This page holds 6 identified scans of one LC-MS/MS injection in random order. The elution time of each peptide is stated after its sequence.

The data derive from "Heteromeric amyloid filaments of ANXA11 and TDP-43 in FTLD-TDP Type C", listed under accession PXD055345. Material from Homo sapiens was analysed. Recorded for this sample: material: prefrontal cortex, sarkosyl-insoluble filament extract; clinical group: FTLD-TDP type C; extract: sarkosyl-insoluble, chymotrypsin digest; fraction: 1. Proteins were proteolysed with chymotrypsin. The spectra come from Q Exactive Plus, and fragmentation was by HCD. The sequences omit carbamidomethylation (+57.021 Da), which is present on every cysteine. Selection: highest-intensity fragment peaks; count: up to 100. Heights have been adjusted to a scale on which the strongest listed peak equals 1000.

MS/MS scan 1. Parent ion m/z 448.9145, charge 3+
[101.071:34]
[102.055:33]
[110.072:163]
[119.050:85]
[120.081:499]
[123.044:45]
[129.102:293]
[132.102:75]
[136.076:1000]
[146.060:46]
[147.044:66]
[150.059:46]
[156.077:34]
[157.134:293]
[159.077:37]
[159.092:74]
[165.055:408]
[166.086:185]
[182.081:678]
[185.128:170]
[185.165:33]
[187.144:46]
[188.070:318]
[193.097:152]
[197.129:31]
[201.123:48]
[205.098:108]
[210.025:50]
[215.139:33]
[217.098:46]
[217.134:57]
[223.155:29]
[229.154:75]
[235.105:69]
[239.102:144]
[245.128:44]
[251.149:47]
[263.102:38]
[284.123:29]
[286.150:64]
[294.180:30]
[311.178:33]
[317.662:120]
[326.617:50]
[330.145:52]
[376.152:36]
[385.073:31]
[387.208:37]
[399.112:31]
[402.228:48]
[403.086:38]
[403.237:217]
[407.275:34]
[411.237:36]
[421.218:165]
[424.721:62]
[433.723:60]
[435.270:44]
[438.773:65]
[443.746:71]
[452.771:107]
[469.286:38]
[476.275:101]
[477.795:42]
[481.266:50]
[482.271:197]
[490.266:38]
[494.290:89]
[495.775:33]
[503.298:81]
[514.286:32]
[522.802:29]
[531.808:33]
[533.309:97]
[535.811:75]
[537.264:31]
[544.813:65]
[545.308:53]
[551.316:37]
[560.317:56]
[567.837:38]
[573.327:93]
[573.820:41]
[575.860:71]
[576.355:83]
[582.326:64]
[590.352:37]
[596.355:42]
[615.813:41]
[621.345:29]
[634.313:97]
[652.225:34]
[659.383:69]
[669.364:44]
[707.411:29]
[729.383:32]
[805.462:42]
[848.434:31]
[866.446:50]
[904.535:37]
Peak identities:
mz,ion
182.08,y1 +Y
239.10,y2 +G
185.13,b2 +AI
435.27,b4 +LH
805.46,b7 +VRD
403.24,b7^2
904.54,b8 +V
452.77,b8^2
503.30,b9^2 +T
582.33,b11^2 +TG
494.29,b9-H2O^2
544.81,b10-H2O^2
545.31,b10-NH3^2
573.33,b11-H2O^2
573.82,b11-NH3^2
157.13,a2
407.28,a4
110.07,immonium H
136.08,immonium Y
Proposed sequence: AILHVRDVTTGY, probability 0.99
RT (min): 57.6

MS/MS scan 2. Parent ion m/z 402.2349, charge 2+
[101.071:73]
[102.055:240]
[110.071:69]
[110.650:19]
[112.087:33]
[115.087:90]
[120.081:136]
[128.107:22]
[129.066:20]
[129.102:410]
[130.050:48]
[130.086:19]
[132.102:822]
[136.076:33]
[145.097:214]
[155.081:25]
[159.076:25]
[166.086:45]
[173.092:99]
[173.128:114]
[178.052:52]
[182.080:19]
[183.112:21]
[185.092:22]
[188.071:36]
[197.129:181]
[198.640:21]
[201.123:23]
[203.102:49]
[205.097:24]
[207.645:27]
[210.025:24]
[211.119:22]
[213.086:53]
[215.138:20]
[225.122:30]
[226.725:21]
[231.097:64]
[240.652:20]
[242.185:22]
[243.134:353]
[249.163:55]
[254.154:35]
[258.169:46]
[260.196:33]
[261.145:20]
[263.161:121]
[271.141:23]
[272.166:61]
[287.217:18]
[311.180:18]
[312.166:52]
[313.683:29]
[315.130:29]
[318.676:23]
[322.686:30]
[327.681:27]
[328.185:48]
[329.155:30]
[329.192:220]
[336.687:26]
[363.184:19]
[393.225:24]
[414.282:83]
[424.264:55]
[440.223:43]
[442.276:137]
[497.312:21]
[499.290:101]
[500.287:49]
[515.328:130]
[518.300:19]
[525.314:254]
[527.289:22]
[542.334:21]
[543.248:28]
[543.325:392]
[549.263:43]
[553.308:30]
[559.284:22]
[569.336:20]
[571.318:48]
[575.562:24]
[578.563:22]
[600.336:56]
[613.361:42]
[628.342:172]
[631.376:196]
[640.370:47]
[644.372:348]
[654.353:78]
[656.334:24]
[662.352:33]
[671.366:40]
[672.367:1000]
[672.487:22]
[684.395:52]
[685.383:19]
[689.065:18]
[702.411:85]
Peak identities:
mz,ion
132.10,y1 +L
261.15,y2 +E
631.38,y5 +RIT
702.41,y6 +A
173.09,b2 +TA
329.19,b3 +R
442.28,b4 +I
543.33,b5 +T
272.17,b5^2
672.37,b6 +E
336.69,b6^2
243.13,y2-H2O
613.36,y5-H2O
685.38,y6-NH3
155.08,b2-H2O
311.18,b3-H2O
312.17,b3-NH3
424.26,b4-H2O
525.31,b5-H2O
263.16,b5-H2O^2
654.35,b6-H2O
327.68,b6-H2O^2
145.10,a2
414.28,a4
515.33,a5
644.37,a6
393.23,precursor-H2O^2
197.13,internal IT-H2O
203.10,internal TE-CO
213.09,internal TE-H2O
215.14,internal IT
231.10,internal TE
102.06,immonium E
112.09,immonium R-NH3
Proposed sequence: TARITEL, probability 0.99
RT (min): 39.4

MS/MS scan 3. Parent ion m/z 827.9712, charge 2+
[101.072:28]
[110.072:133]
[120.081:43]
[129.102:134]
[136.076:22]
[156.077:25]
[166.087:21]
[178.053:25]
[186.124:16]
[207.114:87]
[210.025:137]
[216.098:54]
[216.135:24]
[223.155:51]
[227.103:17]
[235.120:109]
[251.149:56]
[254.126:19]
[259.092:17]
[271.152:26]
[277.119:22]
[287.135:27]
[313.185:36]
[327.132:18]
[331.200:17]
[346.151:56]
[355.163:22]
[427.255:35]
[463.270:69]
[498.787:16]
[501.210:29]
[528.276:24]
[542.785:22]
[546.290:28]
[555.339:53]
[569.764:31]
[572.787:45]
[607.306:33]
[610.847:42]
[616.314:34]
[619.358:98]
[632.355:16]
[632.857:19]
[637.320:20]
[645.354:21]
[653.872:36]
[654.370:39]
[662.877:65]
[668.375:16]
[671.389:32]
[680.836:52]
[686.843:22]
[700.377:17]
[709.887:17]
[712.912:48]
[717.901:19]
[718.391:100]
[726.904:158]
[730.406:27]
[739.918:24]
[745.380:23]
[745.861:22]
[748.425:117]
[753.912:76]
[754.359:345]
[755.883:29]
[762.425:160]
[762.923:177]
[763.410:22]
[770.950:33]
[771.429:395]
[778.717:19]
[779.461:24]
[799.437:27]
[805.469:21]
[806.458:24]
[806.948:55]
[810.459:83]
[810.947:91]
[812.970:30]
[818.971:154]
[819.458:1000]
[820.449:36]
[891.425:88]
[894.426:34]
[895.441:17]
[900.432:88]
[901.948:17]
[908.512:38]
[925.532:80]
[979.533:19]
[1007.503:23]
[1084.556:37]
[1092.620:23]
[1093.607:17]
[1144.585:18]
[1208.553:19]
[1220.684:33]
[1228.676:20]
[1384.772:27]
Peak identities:
mz,ion
331.20,y3 +QAL
546.29,y5 +QS
730.41,y7 +AL
1228.68,y12
1384.77,y13 +R
770.95,y14^2 +R
271.15,b2 +NR
427.26,b3 +R
555.34,b4 +K
925.53,b8
463.27,b8^2
498.79,b9^2 +A
619.36,b11^2 +LQ
662.88,b12^2 +S
726.90,b13^2 +Q
762.43,b14^2 +A
313.19,y3-H2O
528.28,y5-H2O
254.13,b2-NH3
779.46,b7-NH3
908.51,b8-NH3
979.53,b9-NH3
1092.62,b10-NH3
1220.68,b11-NH3
610.85,b11-NH3^2
653.87,b12-H2O^2
654.37,b12-NH3^2
717.90,b13-H2O^2
718.39,b13-NH3^2
753.91,b14-NH3^2
818.97,precursor-H2O^2
819.46,precursor-NH3^2
216.10,internal QS
287.14,internal SQA
101.07,immonium Q
762.92,b14^2 isotope
Proposed sequence: NRRKAAVEALQSQAL, probability 0.99
RT (min): 40.9

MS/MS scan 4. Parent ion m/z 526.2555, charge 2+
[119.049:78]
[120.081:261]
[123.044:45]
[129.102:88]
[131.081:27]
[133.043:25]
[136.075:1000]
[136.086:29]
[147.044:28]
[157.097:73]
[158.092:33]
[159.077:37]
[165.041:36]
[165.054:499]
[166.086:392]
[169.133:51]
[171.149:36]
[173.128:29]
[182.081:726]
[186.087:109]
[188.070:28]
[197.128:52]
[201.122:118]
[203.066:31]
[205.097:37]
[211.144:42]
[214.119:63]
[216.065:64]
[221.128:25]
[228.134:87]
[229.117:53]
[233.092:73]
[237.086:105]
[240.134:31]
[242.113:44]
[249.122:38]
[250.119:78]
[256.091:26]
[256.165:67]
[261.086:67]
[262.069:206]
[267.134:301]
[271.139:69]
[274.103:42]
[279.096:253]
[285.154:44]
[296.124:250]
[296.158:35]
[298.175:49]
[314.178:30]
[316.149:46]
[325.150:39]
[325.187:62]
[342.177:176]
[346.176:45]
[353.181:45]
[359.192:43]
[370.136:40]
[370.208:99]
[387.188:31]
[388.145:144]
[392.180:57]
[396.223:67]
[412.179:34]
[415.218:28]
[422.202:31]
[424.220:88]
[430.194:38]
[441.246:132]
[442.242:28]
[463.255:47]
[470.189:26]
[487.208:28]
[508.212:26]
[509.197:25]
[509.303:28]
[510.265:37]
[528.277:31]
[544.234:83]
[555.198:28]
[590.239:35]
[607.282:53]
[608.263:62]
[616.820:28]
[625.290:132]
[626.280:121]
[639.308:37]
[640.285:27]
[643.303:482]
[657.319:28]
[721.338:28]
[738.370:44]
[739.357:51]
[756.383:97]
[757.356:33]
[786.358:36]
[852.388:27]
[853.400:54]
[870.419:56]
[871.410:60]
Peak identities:
mz,ion
182.08,y1 +Y
296.12,y2 +N
157.10,b2 +VG
256.17,b3 +V
370.21,b4 +N
441.25,b5 +A
528.28,b6 +S
643.30,b7 +D
756.38,b8 +I
279.10,y2-NH3
392.18,y3-NH3
353.18,b4-NH3
424.22,b5-NH3
510.27,b6-H2O
625.29,b7-H2O
626.28,b7-NH3
738.37,b8-H2O
739.36,b8-NH3
853.40,b9-NH3
129.10,a2
131.08,internal AS-CO
158.09,internal NA-CO
159.08,internal AS
186.09,internal NA
201.12,internal DI-CO
203.07,internal SD
214.12,internal VN
228.13,internal IN
229.12,internal DI
256.09,internal ASD-H2O
271.14,internal GVN
274.10,internal ASD
285.15,internal VNA
316.15,internal SDI
342.18,internal GVNA
387.19,internal ASDI
388.15,internal NASD
430.19,internal SDIN
136.08,immonium Y
Proposed sequence: VGVNASDINY, probability 0.99
RT (min): 61.6

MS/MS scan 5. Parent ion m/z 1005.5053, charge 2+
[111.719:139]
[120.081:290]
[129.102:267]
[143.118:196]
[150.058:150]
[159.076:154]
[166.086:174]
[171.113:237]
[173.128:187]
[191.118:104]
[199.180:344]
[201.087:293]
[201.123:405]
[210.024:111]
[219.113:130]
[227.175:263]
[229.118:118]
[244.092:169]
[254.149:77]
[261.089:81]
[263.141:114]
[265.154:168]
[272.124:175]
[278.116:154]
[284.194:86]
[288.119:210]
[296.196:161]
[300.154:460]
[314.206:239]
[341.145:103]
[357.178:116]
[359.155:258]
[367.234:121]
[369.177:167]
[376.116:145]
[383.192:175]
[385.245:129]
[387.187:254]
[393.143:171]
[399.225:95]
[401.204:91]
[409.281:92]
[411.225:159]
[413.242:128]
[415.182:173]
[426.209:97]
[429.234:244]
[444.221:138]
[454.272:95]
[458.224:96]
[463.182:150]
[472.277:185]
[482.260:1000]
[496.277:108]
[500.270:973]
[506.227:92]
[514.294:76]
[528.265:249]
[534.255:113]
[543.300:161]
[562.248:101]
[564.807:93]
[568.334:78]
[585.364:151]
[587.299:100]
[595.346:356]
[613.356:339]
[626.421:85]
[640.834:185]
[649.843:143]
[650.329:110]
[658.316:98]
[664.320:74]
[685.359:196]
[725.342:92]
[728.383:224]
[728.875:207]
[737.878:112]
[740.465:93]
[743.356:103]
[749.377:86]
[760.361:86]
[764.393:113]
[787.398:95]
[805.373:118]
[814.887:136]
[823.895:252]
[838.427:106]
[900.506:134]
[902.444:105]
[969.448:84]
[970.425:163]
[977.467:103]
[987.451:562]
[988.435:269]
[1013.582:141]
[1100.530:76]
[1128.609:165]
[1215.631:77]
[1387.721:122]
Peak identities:
mz,ion
166.09,y1 +F
265.15,y2 +V
227.18,b2 +LI
314.21,b3 +S
626.42,b6 +IKA
740.47,b7 +N
1013.58,b9 +CI
1128.61,b10 +D
564.81,b10^2
1215.63,b11 +S
1387.72,b13 +TA
737.88,b14^2 +S
296.20,b3-H2O
409.28,b4-H2O
649.84,b12-H2O^2
650.33,b12-NH3^2
685.36,b13-H2O^2
728.88,b14-H2O^2
764.39,b15-H2O^2
199.18,a2
120.08,immonium F
Proposed sequence: LISIKANCIDSTASAEAVF, probability 0.90
RT (min): 92.5

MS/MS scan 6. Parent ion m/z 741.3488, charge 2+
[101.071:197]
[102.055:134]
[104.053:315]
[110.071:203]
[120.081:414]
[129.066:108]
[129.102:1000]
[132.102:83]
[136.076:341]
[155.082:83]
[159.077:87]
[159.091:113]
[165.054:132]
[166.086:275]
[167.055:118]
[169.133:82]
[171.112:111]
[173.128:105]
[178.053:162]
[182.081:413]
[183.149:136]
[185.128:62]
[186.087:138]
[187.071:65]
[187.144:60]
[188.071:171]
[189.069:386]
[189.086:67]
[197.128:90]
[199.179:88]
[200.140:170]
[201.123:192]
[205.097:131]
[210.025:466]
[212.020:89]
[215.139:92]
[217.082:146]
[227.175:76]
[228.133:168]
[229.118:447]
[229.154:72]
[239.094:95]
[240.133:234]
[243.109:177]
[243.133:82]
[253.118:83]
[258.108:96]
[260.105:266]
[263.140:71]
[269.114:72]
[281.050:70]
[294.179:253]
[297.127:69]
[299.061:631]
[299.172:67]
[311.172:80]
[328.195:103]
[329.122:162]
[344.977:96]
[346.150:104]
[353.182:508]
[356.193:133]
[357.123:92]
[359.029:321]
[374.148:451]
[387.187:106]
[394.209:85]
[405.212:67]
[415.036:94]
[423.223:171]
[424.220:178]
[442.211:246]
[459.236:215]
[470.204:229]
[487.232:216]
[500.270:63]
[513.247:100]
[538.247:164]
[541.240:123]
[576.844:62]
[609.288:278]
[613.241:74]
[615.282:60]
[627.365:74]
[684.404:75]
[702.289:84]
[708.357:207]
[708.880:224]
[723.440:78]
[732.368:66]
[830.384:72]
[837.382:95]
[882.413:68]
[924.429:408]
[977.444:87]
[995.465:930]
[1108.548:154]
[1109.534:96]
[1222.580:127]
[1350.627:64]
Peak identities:
mz,ion
166.09,y1 +F
294.18,y2 +K
423.22,y3 +E
538.25,y4 +D
609.29,y5 +A
708.36,y6 +V
924.43,y8 +SE
995.47,y9 +A
1108.55,y10 +I
1222.58,y11 +N
189.07,b2 +MG
260.11,b3 +A
374.15,b4 +N
487.23,b5 +I
405.21,y3-H2O
977.44,y9-H2O
357.12,b4-NH3
470.20,b5-NH3
541.24,b6-NH3
459.24,a5
243.11,internal GAN
299.17,internal ANI
356.19,internal GANI
387.19,internal ASEV
102.06,immonium E
104.05,immonium M
120.08,immonium F
Proposed sequence: MGANIASEVADEKF, probability 0.99
RT (min): 84.4